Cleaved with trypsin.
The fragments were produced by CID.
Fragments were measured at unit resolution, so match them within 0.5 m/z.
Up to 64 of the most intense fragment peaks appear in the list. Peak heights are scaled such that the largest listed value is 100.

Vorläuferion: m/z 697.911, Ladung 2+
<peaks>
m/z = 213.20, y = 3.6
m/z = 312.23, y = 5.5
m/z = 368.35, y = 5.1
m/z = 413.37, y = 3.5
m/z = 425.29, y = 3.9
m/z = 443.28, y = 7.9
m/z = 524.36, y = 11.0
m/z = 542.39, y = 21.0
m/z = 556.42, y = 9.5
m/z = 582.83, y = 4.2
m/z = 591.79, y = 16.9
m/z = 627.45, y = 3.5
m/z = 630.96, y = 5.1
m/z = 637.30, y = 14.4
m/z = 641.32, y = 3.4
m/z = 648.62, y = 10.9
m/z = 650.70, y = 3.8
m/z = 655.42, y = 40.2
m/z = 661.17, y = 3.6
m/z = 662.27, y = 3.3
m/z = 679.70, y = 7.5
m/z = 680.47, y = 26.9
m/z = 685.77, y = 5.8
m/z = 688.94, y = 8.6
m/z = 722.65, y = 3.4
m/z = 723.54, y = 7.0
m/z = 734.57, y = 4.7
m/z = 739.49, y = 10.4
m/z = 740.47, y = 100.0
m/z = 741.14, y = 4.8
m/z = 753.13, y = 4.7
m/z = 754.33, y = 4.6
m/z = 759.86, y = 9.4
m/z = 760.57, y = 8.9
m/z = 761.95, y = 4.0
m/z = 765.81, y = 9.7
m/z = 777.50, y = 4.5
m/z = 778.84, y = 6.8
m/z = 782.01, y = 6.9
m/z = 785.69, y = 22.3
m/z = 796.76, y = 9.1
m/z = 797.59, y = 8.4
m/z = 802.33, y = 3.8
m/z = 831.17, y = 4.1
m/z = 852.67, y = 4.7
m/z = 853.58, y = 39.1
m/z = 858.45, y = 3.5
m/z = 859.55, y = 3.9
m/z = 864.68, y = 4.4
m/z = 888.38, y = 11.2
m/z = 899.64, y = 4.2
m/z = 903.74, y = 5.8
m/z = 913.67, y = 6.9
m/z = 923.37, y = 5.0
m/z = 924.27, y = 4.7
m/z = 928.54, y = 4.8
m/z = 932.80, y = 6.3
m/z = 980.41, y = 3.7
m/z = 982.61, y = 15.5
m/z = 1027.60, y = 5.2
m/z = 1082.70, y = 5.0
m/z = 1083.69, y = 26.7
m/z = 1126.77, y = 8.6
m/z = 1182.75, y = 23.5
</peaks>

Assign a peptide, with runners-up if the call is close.
  IVVTEIPFQVNK[Label:13C(6)15N(2)], 99%

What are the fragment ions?
m/z 368.35: y3
m/z 740.47: y6
m/z 853.58: y7
m/z 982.61: y8
m/z 1083.69: y9
m/z 1182.75: y10
m/z 591.79: y10++
m/z 213.20: b2
m/z 312.23: b3
m/z 413.37: b4
m/z 542.39: b5
m/z 655.42: b6
m/z 899.64: b8
m/z 1027.60: b9
m/z 1126.77: b10
m/z 723.54: y6-NH3
m/z 524.36: b5-H2O
m/z 734.57: b7-H2O
m/z 627.45: a6
m/z 688.94: prec-H2O++

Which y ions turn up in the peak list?
y3, y6, y7, y8, y9 and y10.

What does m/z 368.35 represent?
The peak at m/z 368.35 belongs to y3, i.e. the last 3 residues (VNK), charge 1+.

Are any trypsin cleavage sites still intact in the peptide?
The peptide contains none.

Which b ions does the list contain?
b2, b3, b4, b5, b6, b8, b9 and b10.